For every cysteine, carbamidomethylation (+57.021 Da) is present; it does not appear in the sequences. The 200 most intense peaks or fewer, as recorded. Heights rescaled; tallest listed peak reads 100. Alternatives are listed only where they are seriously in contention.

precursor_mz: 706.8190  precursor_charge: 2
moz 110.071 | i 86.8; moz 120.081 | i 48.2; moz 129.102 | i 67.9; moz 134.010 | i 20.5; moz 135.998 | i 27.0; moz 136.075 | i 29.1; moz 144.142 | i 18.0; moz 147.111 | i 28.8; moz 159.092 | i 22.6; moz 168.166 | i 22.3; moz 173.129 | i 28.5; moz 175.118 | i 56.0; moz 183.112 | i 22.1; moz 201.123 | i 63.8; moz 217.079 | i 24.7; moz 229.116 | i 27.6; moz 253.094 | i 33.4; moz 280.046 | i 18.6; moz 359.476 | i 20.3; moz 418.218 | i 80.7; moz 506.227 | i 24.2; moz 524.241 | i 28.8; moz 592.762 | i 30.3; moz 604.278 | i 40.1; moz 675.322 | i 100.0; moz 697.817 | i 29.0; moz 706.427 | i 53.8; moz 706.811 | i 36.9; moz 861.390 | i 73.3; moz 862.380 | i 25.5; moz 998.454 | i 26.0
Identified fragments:
y1 +R 175.118
y3 +GW 418.218
y5 +AD 604.278
y6 +A 675.322
y7 +W 861.390
y8 +H 998.454
y10++ +AD 592.762
b2 +EV 229.116
b8-H2O 862.380
a2 201.123
p-H2O++ 697.817
H immonium 110.071
W immonium 159.092
Top hit: EVADHWAADGWR
Reliability: very high
Theoretical neutral mass: 1411.6269 Da | Matched intensity: 54% | Bonds covered: 7 of 11 | Organism: Homo sapiens

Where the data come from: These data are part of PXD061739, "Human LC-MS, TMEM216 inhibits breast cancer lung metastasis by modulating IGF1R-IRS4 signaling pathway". Organism of origin: Homo sapiens. Conditions of this sample: strain: 293FT; material: cells; genotype: Flag-TMEM216 expression; treatment: Flag pull-down, bait TMEM216; extract: anti-Flag affinity eluate, SDS-PAGE gel band. Proteins were cut into peptides with trypsin. Instrument = Q Exactive; fragmentation = HCD.